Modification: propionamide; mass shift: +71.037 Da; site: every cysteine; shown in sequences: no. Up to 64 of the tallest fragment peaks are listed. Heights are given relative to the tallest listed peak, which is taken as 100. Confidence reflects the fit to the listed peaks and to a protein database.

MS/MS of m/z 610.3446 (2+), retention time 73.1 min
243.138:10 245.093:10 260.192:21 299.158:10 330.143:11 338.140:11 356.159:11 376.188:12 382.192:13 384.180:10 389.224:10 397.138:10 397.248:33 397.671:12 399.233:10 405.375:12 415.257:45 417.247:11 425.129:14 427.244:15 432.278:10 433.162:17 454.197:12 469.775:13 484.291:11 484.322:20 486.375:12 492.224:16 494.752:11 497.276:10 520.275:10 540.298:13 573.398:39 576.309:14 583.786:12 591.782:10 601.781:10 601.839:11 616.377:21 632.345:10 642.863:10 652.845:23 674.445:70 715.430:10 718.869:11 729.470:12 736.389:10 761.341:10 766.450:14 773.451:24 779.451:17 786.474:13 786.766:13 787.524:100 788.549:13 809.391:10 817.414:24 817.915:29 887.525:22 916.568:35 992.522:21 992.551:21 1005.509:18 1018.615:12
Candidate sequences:
* DSTEITSILLK | 0.99
Formula: C53H94N12O20
Calculated monoisotopic mass: 1218.6707 Da
Precursor error: +3.2 ppm
Share of listed intensity explained: 30%
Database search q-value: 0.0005
Species: Homo sapiens
Measured neutral mass: 1218.675 Da
Fragment annotation: 260.192 (y_2 +LK), 573.398 (y_5 +SIL), 674.445 (y_6 +T), 787.524 (y_7 +I), 916.568 (y_8 +E), 433.162 (b_4), 601.839 (precursor-NH3++), 415.257 (internal ITSI)

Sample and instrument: The origin of the sample is Homo sapiens. Experimental condition: material: cerebral cortex; clinical group: Alzheimer disease; extract: sarkosyl-insoluble fraction. The digesting enzyme was trypsin. Spectra were acquired on timsTOF Pro.